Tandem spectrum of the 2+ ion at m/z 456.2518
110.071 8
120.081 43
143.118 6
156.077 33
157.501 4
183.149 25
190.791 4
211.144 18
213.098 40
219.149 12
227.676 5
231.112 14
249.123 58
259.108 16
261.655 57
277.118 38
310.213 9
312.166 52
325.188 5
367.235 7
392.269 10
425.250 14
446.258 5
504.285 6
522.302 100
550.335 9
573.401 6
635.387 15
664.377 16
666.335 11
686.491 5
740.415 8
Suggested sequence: EFLPIVGH
ID confidence: 99%
Modified residues: none
Formula: C44H66N10O11
Theoretical neutral mass: 910.4913 Da
Matched intensity: 81%
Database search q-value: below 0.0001
Source protein: Putative hydroxypyruvate isomerase (HYI, Q5T013)
Position in protein: 203-210
Organism: Homo sapiens
Stretches of unproven order: E1-F2
Assignments: y5 522.302 | a2 249.123 | y5++ 261.655 | y3 312.166 | imm. F 120.081 | y2 213.098 | b2 277.118 | y1 156.077 | internal-LP-CO 183.149 | internal-LP 211.144 | b2-H2O 259.108 | y6 635.387 | y4 425.250 | internal-PIV 310.213 | imm. H 110.071 | internal-PIVG 367.235

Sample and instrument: Material from Homo sapiens was analysed. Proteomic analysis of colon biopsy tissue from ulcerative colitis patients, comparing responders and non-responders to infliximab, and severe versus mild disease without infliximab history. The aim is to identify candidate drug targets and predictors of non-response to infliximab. Sample conditions: material: colon biopsy tissue; clinical group: severe ulcerative colitis; treatment: none (no infliximab history). enzyme=trypsin. Recorded with HCD fragmentation (instrument: Orbitrap Exploris 480).